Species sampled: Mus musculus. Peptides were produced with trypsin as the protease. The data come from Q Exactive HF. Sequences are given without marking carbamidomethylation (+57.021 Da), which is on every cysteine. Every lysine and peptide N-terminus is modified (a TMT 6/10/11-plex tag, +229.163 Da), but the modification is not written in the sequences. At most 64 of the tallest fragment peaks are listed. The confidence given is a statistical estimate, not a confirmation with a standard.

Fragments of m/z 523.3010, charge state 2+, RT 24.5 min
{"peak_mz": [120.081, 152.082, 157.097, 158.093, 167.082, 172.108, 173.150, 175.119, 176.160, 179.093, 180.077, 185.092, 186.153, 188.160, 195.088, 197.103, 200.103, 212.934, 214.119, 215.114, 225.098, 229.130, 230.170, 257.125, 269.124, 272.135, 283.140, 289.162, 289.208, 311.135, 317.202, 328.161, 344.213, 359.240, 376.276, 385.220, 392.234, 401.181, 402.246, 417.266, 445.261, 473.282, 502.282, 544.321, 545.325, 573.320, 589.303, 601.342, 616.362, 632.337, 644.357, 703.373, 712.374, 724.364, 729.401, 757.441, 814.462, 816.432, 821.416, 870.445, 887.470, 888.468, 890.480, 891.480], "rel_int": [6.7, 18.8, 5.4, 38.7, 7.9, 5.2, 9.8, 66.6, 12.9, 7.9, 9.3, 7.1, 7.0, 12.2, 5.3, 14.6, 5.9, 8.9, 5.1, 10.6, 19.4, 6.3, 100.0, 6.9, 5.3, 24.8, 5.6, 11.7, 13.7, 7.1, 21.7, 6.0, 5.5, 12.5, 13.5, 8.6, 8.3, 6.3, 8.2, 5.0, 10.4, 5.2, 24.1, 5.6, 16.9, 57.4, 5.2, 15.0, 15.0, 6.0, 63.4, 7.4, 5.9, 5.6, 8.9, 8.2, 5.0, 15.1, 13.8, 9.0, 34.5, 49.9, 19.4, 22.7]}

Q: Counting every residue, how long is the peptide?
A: The peptide is 9 residues long.

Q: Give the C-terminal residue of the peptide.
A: Arginine, written R.

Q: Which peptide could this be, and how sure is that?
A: SQGAAIGGR
ID confidence: 0.90
Other contenders: none

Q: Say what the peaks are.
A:
| m/z | ion |
|---|---|
| 230.17 | cleaved tag |
| 175.12 | y1 |
| 644.36 | b5 |
| 573.32 | b4 |
| 158.09 | y1-17 |
| 272.14 | y3-17 |
| 502.28 | b3 |
| 317.20 | b1 |
| 545.33 | a4 |
| 616.36 | a5 |
| 601.34 | y7 |
| 289.21 | a1 |
| 289.16 | y3 |
| 215.11 | y2-17 |
| 445.26 | b2 |
| 729.40 | y8 |
| 385.22 | y4-17 |
| 757.44 | b6 |
| 402.25 | y4 |
| 257.13 | int QGA |
| 328.16 | int QGAA |
| 200.10 | int GAA |
| 712.37 | y8-17 |
| 544.32 | y6 |
| 473.28 | y5 |
| 814.46 | b7 |
| 417.27 | a2 |

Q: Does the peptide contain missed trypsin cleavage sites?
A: None present.